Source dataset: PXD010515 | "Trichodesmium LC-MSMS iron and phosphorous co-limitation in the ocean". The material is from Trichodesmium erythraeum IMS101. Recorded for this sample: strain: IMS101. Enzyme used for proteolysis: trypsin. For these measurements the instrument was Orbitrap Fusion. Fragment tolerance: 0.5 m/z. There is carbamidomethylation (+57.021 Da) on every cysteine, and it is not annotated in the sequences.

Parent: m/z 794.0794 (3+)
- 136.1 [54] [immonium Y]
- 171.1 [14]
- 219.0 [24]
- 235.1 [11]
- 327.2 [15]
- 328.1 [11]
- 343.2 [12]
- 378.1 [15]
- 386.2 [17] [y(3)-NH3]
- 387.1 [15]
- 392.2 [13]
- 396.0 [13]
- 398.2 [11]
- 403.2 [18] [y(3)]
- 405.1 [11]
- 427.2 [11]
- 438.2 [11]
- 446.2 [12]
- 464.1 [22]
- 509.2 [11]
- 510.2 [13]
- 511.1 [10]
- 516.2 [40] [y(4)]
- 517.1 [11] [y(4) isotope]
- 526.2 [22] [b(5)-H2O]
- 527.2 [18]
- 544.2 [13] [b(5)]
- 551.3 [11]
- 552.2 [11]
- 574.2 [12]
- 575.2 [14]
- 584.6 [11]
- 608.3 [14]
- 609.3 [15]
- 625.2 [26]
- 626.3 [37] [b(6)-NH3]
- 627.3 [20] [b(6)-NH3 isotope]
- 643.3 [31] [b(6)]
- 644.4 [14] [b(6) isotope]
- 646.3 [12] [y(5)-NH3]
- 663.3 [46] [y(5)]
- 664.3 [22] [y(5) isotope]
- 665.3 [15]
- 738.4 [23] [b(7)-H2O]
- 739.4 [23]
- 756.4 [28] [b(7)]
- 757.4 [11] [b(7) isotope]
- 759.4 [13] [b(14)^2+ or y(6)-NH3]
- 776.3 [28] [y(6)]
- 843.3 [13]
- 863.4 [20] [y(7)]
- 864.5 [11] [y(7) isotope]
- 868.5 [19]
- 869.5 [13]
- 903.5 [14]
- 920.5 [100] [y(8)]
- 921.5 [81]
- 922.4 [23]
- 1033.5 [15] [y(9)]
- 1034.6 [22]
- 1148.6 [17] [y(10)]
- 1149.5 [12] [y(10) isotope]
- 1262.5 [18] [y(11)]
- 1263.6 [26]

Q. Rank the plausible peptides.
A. QNTSLVIQYANDIGSLFLNNR (prob. 0.99)

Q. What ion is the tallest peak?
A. m/z 920.5, ion y(8), the last 8 residues (GSLFLNNR), charge 1+.

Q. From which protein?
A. Uncharacterized protein (Tery_2394, Q112G2), residues 279 to 299.

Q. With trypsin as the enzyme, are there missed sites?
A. Missed cleavages: none.

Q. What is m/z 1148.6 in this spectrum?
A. m/z 1148.6 corresponds to y(10), i.e. the last 10 residues (DIGSLFLNNR), charge 1+.